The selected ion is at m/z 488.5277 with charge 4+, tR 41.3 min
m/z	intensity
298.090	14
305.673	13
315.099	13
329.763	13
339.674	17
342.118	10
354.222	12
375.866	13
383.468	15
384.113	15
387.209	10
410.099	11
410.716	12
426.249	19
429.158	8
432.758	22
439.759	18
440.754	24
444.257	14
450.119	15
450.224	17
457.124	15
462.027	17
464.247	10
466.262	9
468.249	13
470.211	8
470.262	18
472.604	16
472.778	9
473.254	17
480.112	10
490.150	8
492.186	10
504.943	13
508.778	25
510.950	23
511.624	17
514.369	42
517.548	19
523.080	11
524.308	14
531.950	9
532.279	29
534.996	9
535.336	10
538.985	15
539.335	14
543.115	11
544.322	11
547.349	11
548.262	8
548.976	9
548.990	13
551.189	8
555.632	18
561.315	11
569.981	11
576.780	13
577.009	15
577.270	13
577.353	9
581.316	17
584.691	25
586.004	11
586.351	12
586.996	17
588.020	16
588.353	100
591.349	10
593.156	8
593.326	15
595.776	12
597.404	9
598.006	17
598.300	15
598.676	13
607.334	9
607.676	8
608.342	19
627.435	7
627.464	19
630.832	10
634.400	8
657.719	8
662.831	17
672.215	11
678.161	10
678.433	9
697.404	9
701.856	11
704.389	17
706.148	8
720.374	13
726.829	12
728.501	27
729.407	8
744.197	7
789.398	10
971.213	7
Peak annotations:
- y4, 514.369
- y5, 627.464
- y6, 728.501
- y15^3+, 588.020
- b9^2+, 576.780
- b11^2+, 662.831
- b13^3+, 531.950
- b15^3+, 607.334
Interpretation: [+42.0106]-M[+15.9949]EALRRAHEATLRLLL
Chance of being right: 90%
Calculated mass: 1950.0833 Da; Explained intensity: 11%; Backbone bonds with an ion: 7 of 15; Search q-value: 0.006; Measured neutral mass: 1950.082 Da

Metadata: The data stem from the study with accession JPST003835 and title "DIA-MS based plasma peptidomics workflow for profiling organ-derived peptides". Derived from Mus musculus. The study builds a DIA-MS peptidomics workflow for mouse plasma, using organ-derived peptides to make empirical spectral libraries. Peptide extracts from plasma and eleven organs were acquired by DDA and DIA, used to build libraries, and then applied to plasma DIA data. The sample: material: liver; extract: endogenous peptide extract. The peptides were measured without protease digestion. Measured on timsTOF HT.